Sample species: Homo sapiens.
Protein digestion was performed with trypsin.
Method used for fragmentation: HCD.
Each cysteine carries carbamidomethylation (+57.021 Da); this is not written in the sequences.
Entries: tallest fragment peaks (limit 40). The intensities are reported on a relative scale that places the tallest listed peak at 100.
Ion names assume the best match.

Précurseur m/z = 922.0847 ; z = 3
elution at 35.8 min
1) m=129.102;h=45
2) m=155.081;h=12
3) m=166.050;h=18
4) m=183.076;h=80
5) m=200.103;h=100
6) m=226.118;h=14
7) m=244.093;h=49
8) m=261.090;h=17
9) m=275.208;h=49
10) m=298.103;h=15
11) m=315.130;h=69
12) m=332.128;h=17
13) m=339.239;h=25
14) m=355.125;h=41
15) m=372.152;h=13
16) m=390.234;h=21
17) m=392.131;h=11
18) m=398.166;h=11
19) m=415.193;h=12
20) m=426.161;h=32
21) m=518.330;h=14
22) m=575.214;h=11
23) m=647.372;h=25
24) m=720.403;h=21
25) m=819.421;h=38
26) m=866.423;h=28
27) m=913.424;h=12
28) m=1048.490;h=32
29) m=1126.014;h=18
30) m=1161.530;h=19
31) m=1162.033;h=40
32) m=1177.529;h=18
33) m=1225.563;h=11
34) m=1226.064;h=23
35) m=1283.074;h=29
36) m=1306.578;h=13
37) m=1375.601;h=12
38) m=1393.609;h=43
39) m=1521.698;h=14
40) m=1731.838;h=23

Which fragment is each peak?
y(2) 275.208
y(3) 390.234
y(4) 518.330
y(5) 647.372
y(7) 819.421
y(10) 1048.490
y(11) 1177.529
y(12) 1306.578
y(13) 1393.609
y(14) 1521.698
y(16) 1731.838
y(16) 2+ 866.423
y(20) 2+ 1126.014
y(21) 2+ 1161.530
y(23) 2+ 1225.563
y(24) 2+ 1283.074
b(2) 200.103
b(3) 315.130
b(4) 372.152
y(1)-H2O 129.102
y(13)-H2O 1375.601
b(2)-NH3 183.076
b(3)-NH3 298.103
b(4)-NH3 355.125
b(5)-NH3 426.161
int(QP) 226.118
int(QD) 244.093
int(ME) 261.090
int(AME) 332.128
int(PLK) 339.239
int(MEM) 392.131
y(21) 2+ isotope 1162.033
y(23) 2+ isotope 1226.064

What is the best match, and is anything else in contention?
1) AQDGAAMEMQPLKSEEGGDGDEKDKK	0.99

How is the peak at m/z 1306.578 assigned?
m/z 1306.578 is labelled y(12), which refers to the last 12 residues (EEGGDGDEKDKK), charge 1+.